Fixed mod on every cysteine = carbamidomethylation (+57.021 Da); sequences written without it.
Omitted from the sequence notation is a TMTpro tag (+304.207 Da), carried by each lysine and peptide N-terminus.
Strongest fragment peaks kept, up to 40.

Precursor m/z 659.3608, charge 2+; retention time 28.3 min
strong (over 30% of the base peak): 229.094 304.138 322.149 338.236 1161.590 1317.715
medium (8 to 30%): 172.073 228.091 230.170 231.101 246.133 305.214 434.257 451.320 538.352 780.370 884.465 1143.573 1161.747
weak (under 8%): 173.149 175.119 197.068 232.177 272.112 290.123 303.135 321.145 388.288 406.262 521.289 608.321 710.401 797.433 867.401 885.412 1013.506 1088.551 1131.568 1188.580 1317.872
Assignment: ESSGDSK
Certainty: confident
Molecular formula: C42[13C]14H94N10[15N]4O21 | Monoisotopic mass: 1316.7069 Da | Bonds covered: 5 of 6 | From protein: Echinoderm microtubule-associated protein-like 1 (Eml1, Q05BC3) | Stretches of unproven order: G4-D5
Marked peaks: y1 = 451.32, y2 = 538.35, y4 = 710.40, y5 = 797.43, y6 = 884.47, b1 = 434.26, b2 = 521.29, b3 = 608.32, b5 = 780.37, b6 = 867.40, a1 = 406.26, p = 1317.72, whole tag = 305.21

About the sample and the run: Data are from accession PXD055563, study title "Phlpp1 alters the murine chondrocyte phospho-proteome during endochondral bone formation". The sample originates from Mus musculus. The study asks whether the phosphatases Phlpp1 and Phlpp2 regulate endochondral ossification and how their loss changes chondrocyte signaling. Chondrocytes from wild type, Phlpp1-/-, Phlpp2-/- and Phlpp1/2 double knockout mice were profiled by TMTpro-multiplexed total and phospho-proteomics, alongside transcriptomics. The sample: material: chondrocytes; extract: total protein (unenriched); fraction: 06. The protein sample was treated with trypsin for digestion. The experiment used Orbitrap Fusion Lumos as its mass spectrometer.